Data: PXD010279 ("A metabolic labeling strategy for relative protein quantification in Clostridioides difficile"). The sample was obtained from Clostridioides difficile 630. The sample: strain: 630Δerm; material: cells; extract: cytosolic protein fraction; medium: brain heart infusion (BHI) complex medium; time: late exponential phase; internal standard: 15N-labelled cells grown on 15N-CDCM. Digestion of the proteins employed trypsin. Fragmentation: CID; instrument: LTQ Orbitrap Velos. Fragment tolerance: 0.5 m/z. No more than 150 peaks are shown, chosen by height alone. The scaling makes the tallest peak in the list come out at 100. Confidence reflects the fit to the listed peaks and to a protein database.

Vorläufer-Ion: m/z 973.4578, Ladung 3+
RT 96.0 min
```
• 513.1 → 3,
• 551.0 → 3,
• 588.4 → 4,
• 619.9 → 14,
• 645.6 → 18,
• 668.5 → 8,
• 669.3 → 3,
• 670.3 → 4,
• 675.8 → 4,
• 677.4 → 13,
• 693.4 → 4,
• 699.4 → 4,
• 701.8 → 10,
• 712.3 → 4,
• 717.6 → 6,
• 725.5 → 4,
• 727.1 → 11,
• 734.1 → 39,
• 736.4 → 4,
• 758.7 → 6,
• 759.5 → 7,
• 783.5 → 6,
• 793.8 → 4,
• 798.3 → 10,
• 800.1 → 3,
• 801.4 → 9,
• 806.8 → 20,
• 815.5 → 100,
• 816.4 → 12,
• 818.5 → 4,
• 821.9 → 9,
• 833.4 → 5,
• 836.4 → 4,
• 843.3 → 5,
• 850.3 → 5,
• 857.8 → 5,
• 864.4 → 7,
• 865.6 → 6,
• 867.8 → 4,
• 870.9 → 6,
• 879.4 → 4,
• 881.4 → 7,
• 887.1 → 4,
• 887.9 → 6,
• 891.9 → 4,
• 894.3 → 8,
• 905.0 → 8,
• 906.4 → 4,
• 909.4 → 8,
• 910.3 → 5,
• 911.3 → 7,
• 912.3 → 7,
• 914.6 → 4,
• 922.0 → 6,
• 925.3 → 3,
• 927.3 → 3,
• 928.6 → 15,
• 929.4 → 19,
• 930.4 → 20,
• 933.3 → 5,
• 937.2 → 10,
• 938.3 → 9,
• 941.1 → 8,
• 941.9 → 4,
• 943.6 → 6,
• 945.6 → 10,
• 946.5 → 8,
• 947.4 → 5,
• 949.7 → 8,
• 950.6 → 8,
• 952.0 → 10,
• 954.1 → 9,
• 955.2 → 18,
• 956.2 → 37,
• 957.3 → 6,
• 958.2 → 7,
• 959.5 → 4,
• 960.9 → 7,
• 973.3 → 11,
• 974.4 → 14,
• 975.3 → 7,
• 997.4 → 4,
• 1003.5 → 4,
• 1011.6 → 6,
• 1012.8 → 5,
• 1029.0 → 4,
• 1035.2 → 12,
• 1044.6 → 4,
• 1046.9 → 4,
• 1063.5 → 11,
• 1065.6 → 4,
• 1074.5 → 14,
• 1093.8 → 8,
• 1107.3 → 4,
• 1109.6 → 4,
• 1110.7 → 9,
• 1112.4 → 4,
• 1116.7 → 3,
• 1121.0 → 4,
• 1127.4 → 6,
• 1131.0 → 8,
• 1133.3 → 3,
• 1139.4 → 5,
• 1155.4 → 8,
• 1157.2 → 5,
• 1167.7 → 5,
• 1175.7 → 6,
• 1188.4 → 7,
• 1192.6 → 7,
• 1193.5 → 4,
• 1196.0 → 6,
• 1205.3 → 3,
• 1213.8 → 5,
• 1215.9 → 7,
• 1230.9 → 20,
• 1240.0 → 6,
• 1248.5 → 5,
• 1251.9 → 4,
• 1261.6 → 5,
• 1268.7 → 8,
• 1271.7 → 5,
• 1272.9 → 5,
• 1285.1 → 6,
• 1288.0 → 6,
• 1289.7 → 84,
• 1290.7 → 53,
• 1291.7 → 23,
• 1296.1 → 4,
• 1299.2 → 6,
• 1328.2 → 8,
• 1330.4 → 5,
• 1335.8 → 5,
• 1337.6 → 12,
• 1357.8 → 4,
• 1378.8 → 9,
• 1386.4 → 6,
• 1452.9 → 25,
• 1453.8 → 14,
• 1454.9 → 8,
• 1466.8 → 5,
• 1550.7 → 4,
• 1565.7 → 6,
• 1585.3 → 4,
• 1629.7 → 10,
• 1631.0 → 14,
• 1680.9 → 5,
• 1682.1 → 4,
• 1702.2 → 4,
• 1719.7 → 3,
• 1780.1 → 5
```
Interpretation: WSEEHKDVQVDIYPENMTEENVVK
Confidence in the match: 0.99
Mods: none; Chemical formula: C127H192N32O45S; Error: +2.6 ppm; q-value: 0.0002; Precursor neutral mass: 2917.352 Da
Peak assignments:
* 815.5 = b13 2+
* 1289.7 = y11
* 1290.7 = y11 iso1
* 734.1 = b12 2+
* 1452.9 = y12
* 1230.9 = b20 2+
* 645.6 = y11 2+
* 928.6 = b15 2+
* 619.9 = b10 2+
* 1453.8 = y12 iso1
* 677.4 = b11 2+
* 1063.5 = y9
* 727.1 = y12 2+
* 945.6 = y16-H2O 2+
* 1629.7 = b13
* 801.4 = y7-NH3
* 894.3 = b7-H2O
* 949.7 = y8
* 1192.6 = y10
* 717.6 = y6
* 1011.6 = b8
* 1466.8 = b12
* 1780.1 = y15
* 1680.9 = y14
* 1012.8 = b8 iso1
* 1193.5 = y10 iso1
* 1682.1 = y14 iso1
* 818.5 = y7
* 588.4 = y5